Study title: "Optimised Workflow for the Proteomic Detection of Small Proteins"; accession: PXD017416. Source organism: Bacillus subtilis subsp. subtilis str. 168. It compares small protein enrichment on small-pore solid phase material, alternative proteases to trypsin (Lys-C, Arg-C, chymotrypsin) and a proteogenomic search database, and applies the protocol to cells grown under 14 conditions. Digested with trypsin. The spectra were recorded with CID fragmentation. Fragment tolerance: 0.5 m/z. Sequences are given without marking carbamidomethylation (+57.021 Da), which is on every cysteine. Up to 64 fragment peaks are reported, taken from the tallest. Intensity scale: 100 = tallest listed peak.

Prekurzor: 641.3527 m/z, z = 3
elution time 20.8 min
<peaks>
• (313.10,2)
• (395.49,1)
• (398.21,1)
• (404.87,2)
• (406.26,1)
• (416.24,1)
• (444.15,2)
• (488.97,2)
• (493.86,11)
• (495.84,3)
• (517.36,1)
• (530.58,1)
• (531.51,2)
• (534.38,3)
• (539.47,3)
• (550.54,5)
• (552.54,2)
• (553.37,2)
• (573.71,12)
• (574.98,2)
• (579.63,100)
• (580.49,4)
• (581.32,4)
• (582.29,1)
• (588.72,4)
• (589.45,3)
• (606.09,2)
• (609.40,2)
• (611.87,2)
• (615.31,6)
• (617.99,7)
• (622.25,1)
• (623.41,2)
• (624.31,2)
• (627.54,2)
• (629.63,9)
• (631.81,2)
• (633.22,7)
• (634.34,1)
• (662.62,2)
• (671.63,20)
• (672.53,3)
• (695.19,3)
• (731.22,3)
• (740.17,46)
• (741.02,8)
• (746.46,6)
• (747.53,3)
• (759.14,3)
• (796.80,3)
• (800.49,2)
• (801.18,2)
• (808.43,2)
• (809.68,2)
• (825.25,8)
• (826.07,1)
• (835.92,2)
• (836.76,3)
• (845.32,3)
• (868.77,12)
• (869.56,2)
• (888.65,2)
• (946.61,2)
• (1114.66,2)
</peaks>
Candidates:
1. ADSGIHARPATVLVQTASK (99%)
PTMs: none | Monoisotopic mass: 1921.0381 Da | Cleavages seen: 11 of 18 | Protein match: Phosphocarrier protein HPr (ptsH, P08877) | Location: 10-28 | Organism: Bacillus subtilis | Precursor neutral mass: 1921.036 Da
Interpreted peaks: {"b8²⁺": 404.87, "b5": 444.15, "y14³⁺": 493.86, "y5": 534.38, "b11²⁺": 539.47, "y17-H2O³⁺ or y17-NH3³⁺": 573.71, "y17³⁺": 579.63, "b6": 581.32, "b6 isotope": 582.29, "y6-H2O": 615.31, "y13²⁺": 671.63, "b14²⁺": 695.19, "y14²⁺": 740.17, "y7": 746.46, "y7 isotope": 747.53, "b15²⁺": 759.14, "b16²⁺": 809.68, "y16²⁺": 825.25, "y17²⁺": 868.77, "b18²⁺": 888.65, "y11": 1114.66}